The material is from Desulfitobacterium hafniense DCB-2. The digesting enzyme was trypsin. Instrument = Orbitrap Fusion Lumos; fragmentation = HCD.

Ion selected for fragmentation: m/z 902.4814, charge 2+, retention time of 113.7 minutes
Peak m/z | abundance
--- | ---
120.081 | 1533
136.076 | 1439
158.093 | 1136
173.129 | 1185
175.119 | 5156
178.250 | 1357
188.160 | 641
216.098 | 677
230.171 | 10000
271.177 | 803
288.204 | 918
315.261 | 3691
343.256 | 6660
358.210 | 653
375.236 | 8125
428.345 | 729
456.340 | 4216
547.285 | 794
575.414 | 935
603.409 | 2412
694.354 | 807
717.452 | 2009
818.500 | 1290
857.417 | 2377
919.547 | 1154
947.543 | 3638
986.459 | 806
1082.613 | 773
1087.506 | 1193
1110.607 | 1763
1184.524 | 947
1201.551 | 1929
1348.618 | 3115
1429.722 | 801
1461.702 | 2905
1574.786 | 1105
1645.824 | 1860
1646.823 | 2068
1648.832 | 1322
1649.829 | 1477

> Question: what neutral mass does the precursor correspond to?
Using (m/z − 1.00728) × 2, the mass is 1802.948 Da.

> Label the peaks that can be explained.
y1 (175.119); y2 (288.204); y3 (375.236); y5 (547.285); y6 (694.354); y7 (857.417); y8 (986.459); y9 (1087.506); y10 (1201.551); y11 (1348.618); y12 (1461.702); b1 (343.256); b2 (456.340); b3 (603.409); b4 (717.452); b5 (818.500); b6 (947.543); b7 (1110.607); b10 (1429.722); y1-NH3 (158.093); y2-NH3 (271.177); y3-NH3 (358.210); y10-NH3 (1184.524); a1 (315.261); a2 (428.345); a3 (575.414); a6 (919.547); a7 (1082.613); int(NT) (216.098); immonium F (120.081); immonium Y (136.076); intact tag (230.171)

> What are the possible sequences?
[+229.1629]-LLFNTEYFGDSLR 99%

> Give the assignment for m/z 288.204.
At m/z 288.204: y2, corresponding to the last 2 residues (LR), charge 1+.

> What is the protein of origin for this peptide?
Mycofactocin maturase MftC (Dhaf_3352, B8G2M0), residues 7 to 19.

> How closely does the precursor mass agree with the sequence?
The expected m/z is 902.4776, making the error +4.2 ppm.

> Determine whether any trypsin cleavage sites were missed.
Missed sites: 0.